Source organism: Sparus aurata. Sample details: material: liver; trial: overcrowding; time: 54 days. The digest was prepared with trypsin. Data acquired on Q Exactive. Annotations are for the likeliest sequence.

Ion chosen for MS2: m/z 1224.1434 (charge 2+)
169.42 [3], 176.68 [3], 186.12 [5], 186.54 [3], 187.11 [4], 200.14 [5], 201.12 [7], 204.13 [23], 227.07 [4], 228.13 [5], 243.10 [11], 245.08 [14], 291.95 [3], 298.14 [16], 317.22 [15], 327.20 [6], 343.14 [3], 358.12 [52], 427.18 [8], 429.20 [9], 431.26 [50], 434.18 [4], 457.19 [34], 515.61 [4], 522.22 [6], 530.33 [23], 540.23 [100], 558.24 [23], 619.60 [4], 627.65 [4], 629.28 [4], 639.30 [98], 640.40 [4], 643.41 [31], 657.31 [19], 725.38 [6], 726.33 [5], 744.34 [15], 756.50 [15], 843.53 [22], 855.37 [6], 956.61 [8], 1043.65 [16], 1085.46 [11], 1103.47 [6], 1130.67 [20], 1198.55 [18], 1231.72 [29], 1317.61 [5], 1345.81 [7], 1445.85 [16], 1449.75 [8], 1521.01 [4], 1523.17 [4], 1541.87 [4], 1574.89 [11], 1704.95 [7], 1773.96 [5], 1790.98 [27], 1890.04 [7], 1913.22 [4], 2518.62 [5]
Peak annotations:
204.13,y2
317.22,y3
431.26,y4
530.33,y5
643.41,y6
756.50,y7
843.53,y8
956.61,y9
1043.65,y10
1130.67,y11
1231.72,y12
1445.85,y14
1574.89,y15
1790.98,y17
1890.04,y18
243.10,b2
358.12,b3
457.19,b4
558.24,b5
657.31,b6
744.34,b7
1103.47,b10
1317.61,b12
186.12,y2-H2O
187.11,y2-NH3
540.23,b5-H2O
639.30,b6-H2O
726.33,b7-H2O
855.37,b8-H2O
1085.46,b10-H2O
1198.55,b11-H2O
429.20,a4
200.14,int. NL-CO
201.12,int. VT
227.07,int. ED-H2O
228.13,int. NL
245.08,int. ED
327.20,int. LVN
Call: (+42.01)-AEDVTVSEETLTSSLSLLVNLGK - near certain
PTMs: acetylation on the N-terminus | Elemental formula: C105H179N25O41 | Theoretical neutral mass: 2446.2690 Da | Explained intensity: 86% | Backbone bonds with an ion: 20 of 22 | Measured neutral mass: 2446.272 Da | Residues the ladder does not order: A1-E2, G22-K23